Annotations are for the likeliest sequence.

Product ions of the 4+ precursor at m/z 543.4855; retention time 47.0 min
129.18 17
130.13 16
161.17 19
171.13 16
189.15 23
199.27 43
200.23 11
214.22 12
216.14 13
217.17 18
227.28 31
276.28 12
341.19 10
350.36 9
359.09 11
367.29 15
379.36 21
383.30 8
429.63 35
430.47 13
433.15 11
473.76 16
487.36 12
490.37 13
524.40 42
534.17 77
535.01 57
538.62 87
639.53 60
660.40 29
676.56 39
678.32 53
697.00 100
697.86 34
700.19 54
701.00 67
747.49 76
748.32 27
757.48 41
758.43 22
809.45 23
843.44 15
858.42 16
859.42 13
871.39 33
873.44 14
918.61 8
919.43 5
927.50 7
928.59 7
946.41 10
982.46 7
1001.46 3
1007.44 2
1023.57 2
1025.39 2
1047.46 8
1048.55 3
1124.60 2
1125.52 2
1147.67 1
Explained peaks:
129.18 y1-H2O
161.17 a2
171.13 b2-H2O
189.15 b2
217.17 b4++
383.30 y9+++
433.15 b4
473.76 y7++
524.40 y8++
639.53 y10++
660.40 y5-H2O or b6-H2O
678.32 y5 or b6
697.00 y11++
747.49 b13++ or y12++
809.45 y6
918.61 y15-H2O++
927.50 y15++
946.41 y7
1025.39 b9
1047.46 y8
1048.55 y8 13C
1124.60 b10
Candidate sequences:
1. TSEDNMTDMVTHMPDRYK: 0.99
Formula: C88H139N25O33S3
Calculated mass: 2169.9129 Da
Precursor error: -0.0 ppm
Backbone bonds with an ion: 9 of 17

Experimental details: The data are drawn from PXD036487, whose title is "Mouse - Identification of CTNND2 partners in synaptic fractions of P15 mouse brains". organism=Mus musculus. Experimental condition: strain: Swiss; material: brain synaptic membrane fraction; time: postnatal day 15. The protease used was trypsin. Run on Orbitrap Fusion, fragmented with HCD. Fragment masses are of low resolution, good to about 0.5 m/z.